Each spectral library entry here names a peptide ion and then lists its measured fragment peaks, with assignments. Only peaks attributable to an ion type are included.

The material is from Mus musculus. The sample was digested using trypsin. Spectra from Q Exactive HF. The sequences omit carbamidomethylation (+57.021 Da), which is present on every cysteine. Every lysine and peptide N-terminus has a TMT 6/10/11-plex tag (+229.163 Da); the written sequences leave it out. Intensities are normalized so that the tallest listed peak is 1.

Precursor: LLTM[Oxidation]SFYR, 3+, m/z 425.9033
[
104.054	0.036 M immonium
112.087	0.096 R-NH3 immonium
120.081	0.117 F immonium
136.076	0.334 Y immonium
157.109	0.035 y1-H2O
158.093	0.125 y1-NH3
175.119	0.744 y1
230.171	1.000 whole tag
315.260	0.314 a1
343.255	0.718 b1
428.344	0.065 a2
456.339	0.339 b2
467.226	0.620 y7++
539.377	0.072 b3-H2O
557.385	0.091 b3
719.313	0.039 y5
820.360	0.041 y6
]
Posterior probability: 0.85